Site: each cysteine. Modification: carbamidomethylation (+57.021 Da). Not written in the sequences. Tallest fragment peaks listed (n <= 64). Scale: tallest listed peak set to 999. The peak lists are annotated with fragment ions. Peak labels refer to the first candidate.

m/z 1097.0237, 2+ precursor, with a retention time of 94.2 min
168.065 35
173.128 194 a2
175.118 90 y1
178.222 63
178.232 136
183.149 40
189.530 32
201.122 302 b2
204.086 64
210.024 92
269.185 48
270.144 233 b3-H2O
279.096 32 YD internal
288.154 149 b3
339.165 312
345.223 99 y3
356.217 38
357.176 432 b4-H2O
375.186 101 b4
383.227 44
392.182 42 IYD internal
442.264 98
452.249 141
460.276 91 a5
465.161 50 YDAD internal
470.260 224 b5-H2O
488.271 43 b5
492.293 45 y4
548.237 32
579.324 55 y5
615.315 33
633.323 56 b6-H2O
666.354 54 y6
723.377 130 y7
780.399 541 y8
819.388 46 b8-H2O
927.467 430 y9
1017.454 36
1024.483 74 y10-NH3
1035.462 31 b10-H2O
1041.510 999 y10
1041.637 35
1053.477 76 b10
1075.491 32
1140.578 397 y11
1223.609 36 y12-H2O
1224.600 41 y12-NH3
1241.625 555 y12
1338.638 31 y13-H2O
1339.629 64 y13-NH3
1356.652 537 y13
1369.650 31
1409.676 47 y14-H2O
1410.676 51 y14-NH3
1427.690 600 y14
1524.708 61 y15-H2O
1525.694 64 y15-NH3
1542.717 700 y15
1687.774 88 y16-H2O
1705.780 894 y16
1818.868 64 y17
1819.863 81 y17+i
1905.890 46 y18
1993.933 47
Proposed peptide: SLSSIYDADTVNFGGSSFGLR
Est. probability: 99%
PTMs: none
Molecular formula: C96H145N25O34
Cleavages seen: 18 of 20
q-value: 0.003
Observed mass: 2192.033 Da

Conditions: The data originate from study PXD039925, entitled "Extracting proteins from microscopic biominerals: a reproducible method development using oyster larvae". The specimen is from Magallana hongkongensis. Larval shell proteins resuspended in 8 M urea, reduced with TCEP, alkylated with iodoacetamide, quenched with DTT, trypsin digested, C18 desalted; nanoLC (Ultimate 3000) with Orbitrap Fusion Lumos MS/MS. Recorded for this sample: material: larval shell; time: larva. Digestion enzyme: trypsin. The instrument was Orbitrap Fusion Lumos, and the fragmentation method was HCD.